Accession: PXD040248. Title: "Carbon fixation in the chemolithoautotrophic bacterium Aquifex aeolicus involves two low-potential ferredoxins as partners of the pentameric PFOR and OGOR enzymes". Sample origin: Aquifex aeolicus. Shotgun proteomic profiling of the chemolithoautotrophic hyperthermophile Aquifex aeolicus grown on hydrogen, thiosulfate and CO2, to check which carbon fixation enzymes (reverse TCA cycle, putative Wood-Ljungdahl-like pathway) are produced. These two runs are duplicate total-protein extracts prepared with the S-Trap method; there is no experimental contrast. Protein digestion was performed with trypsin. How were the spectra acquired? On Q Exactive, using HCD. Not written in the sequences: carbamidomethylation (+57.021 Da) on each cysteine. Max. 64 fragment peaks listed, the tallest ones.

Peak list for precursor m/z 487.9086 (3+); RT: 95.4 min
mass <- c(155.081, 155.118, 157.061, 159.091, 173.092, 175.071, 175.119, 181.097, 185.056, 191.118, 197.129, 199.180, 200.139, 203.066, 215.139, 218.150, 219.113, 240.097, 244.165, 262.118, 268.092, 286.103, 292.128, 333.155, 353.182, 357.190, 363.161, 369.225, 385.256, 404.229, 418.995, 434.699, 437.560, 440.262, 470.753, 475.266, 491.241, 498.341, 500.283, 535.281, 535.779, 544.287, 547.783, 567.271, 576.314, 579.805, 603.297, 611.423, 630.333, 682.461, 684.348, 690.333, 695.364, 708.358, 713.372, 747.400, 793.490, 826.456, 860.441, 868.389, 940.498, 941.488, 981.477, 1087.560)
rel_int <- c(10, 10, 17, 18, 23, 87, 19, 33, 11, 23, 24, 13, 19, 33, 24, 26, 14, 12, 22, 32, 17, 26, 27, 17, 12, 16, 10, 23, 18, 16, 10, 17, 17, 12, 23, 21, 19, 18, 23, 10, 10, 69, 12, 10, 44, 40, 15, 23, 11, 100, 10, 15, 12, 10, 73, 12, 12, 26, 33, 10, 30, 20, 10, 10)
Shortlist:
#1 DSTAFNIHTAWAK - firm, 99%
Precursor error: -0.6 ppm; Measured neutral mass: 1460.704 Da; Residues whose order the peaks leave open: D1-S2, A12-K13
Fragment matches:
y2: 218.150
y3: 404.229
y4: 475.266
y5: 576.314
y6: 713.372
y6++: 357.190
y7: 826.456
y8: 940.498
y8++: 470.753
y9: 1087.560
y9++: 544.287
y10++: 579.805
y11++: 630.333
b2: 203.066
y2-H2O: 200.139
y6-H2O: 695.364
y9-H2O++: 535.281
y9-NH3++: 535.779
b2-H2O: 185.056
b3-H2O: 286.103
b8-H2O: 868.389
b8-H2O++: 434.699
a2: 175.071
int TA-H2O: 155.081
int TA: 173.092
int AF-CO: 191.118
int AF: 219.113
int FN: 262.118
int AFN: 333.155
imm W: 159.091